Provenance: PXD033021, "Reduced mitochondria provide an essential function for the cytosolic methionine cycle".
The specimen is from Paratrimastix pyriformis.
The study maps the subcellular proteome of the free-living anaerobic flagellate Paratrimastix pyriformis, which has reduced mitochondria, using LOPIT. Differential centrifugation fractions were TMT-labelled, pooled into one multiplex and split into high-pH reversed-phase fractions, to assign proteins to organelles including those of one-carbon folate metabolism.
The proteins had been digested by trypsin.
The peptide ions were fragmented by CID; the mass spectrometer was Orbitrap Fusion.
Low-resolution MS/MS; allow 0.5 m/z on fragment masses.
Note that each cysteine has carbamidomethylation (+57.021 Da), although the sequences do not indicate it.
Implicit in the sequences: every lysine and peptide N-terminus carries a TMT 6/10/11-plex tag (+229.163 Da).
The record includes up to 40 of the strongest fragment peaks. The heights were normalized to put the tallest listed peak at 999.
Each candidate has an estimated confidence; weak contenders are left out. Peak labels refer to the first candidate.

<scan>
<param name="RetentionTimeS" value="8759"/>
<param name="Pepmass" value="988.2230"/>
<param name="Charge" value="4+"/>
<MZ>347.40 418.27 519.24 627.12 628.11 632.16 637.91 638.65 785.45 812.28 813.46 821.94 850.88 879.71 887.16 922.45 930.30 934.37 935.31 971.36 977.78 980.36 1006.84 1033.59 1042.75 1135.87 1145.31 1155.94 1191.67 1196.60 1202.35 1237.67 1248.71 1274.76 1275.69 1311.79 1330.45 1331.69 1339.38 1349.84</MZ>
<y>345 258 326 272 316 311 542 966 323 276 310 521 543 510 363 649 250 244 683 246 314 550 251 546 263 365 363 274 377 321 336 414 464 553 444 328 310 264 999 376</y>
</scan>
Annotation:
ion	m/z
y(3) +N(deam)GR	347.40
y(4) +A	418.27
y(5) +T	519.24
y(9)	934.37
y(10) +V	1033.59
b(10)	1274.76
b(10)+i	1275.69
Likeliest peptide: YNSGTFGGNFPSLALESESVDAM(ox)PAEVSSQLTAN(deam)GR [tentative]